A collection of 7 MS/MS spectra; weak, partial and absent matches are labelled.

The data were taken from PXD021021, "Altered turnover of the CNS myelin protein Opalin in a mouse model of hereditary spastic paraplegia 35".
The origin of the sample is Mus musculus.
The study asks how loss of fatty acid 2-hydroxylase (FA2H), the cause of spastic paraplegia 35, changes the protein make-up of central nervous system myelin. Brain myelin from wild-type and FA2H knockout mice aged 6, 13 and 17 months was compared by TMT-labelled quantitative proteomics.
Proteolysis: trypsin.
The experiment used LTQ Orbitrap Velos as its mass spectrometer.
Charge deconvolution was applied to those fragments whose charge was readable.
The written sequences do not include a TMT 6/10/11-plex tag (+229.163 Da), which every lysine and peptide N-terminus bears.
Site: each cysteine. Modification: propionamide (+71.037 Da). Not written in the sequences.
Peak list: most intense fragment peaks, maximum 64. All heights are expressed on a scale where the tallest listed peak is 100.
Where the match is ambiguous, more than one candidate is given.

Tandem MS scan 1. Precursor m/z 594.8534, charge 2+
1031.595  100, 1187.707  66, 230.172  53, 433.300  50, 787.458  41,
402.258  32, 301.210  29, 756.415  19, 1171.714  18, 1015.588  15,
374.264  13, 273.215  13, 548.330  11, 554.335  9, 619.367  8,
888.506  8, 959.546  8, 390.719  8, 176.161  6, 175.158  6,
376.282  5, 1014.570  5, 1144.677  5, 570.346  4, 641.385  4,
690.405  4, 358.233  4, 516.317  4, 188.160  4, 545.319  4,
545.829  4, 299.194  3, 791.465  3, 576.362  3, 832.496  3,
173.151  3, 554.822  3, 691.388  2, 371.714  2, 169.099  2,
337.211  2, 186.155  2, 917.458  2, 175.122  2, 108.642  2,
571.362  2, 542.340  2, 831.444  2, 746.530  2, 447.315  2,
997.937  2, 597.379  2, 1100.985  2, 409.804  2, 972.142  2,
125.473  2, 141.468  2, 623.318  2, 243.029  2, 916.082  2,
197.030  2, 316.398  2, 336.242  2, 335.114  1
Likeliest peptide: ATPAADGK
ID confidence: confident
Modified residues: only the fixed ones; Calculated monoisotopic mass: 1187.6916 Da; Explained intensity: 47%; Order not shown by the fragments: none
Fragment assignments: 230.172 cleaved tag, 273.215 a1, 301.210 b1, 374.264 a2, 376.282 y1, 402.258 b2, 433.300 y2, 548.330 y3, 570.346 b4, 619.367 y4, 641.385 b5, 690.405 y5, 756.415 b6, 787.458 y6, 888.506 y7

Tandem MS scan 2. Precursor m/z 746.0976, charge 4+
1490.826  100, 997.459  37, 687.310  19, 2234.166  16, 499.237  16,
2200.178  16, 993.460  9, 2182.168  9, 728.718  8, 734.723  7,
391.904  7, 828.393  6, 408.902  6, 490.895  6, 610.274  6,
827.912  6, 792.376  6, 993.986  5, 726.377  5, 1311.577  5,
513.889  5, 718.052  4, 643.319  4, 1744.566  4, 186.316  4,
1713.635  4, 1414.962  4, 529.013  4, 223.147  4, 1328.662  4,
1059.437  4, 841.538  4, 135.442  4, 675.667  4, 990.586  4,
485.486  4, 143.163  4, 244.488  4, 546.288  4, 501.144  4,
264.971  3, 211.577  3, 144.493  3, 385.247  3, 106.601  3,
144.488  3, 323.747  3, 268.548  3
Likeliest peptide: NQYHDCSAPGPLACGVPYTCCIR
ID confidence: possible
Fragment assignments: 499.237 y7++, 610.274 b8++, 687.310 b10++, 792.376 b12++, 827.912 b13++, 997.459 y7

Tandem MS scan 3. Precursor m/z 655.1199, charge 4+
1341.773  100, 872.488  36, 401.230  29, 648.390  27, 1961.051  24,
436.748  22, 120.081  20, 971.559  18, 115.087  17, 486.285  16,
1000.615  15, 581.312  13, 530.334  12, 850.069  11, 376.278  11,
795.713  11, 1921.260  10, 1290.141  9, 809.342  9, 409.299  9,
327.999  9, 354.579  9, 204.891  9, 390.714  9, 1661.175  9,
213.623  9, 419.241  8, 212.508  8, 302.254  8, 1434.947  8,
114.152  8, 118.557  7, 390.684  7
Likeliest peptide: INCVAAVFSAPPFPAAIGSQK
ID confidence: probable
Modified residues: only the fixed ones; Calculated monoisotopic mass: 2616.4504 Da; Explained intensity: 45%; Order not shown by the fragments: I1-A6, F8-A10, P11-F13, P14-I17, G18-Q20
Fragment assignments: 120.081 Imm-F, 376.278 y1, 581.312 int PPFPAA, 648.390 y4, 872.488 b6, 971.559 b7, 1000.615 y8, 1341.773 y11

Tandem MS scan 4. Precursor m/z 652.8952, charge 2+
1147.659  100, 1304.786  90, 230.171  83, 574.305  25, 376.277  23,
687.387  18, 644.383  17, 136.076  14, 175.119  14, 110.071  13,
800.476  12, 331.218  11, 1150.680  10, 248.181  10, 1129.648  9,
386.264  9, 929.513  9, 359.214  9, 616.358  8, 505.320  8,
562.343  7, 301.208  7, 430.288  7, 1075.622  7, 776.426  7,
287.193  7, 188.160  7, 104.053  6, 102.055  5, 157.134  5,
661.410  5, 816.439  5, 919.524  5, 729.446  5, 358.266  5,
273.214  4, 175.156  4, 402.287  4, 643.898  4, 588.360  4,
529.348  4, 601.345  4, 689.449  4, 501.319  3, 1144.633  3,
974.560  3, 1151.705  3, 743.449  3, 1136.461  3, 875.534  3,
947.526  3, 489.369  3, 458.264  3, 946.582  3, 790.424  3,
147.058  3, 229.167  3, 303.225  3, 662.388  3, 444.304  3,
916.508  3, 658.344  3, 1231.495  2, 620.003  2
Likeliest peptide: TVVDVGEK
ID confidence: confident
Modified residues: only the fixed ones; Calculated monoisotopic mass: 1303.7753 Da; Explained intensity: 46%; Order not shown by the fragments: none
Fragment assignments: 102.055 Imm-E, 230.171 cleaved tag, 303.225 a1, 331.218 b1, 358.266 y1-H2O, 376.277 y1, 402.287 a2, 430.288 b2, 505.320 y2, 529.348 b3, 562.343 y3, 643.898 precursor-H2O++, 644.383 b4, 661.410 y4, 743.449 b5, 776.426 y5, 800.476 b6, 929.513 b7, 974.560 y7, 1304.786 precursor

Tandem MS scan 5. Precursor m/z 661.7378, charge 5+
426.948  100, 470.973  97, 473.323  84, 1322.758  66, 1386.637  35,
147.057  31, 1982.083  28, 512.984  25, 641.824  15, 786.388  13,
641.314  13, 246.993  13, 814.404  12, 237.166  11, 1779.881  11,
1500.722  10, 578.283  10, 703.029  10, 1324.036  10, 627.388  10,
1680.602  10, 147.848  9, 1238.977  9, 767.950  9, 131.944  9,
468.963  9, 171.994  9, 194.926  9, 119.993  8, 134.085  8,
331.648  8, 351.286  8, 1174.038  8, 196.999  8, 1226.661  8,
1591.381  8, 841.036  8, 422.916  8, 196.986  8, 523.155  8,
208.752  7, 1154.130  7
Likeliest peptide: AIHMALDCCGIAGPLEQFISDTCPK
ID confidence: possible
Fragment assignments: 237.166 y2++, 473.323 y2, 814.404 b13++, 1386.637 b10

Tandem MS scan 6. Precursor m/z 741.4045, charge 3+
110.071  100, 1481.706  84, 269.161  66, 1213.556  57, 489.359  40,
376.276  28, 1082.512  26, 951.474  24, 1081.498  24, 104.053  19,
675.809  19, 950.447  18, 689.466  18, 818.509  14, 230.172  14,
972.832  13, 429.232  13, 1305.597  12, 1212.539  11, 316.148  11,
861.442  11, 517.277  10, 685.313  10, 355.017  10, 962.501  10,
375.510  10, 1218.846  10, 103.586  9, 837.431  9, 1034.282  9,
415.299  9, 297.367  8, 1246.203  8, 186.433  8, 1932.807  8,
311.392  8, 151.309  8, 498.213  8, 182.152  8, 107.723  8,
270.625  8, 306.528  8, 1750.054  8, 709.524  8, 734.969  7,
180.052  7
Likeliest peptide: SAELGCTVDEVESLIK
ID confidence: probable
Modified residues: only the fixed ones; Calculated monoisotopic mass: 2221.1917 Da; Explained intensity: 16%; Order not shown by the fragments: S1-E3, L4-C6, T7-E10, S13-L14
Fragment assignments: 376.276 y1, 489.359 y2, 517.277 b3, 689.466 y4, 818.509 y5, 861.442 b6, 1305.597 b10

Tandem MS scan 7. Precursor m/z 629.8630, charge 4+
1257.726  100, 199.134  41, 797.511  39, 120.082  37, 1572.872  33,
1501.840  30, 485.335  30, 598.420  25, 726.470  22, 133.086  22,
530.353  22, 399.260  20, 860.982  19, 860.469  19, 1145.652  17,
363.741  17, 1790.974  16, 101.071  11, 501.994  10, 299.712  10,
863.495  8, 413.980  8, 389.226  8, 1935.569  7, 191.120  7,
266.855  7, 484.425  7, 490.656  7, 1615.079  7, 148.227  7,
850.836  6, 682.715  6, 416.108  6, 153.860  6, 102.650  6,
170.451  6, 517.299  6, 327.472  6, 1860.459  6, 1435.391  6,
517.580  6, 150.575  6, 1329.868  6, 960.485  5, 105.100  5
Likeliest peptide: IAALQAFADQLIAVDHYAK
ID confidence: probable
Modified residues: only the fixed ones; Calculated monoisotopic mass: 2515.4204 Da; Explained intensity: 40%; Order not shown by the fragments: I1-A3, D9-L11, I12-K19
Fragment assignments: 101.071 Imm-Q, 120.082 Imm-F, 485.335 b3, 598.420 b4, 726.470 b5, 797.511 b6, 860.469 y13++, 1145.652 y8, 1501.840 y11, 1572.872 y12, 1790.974 y14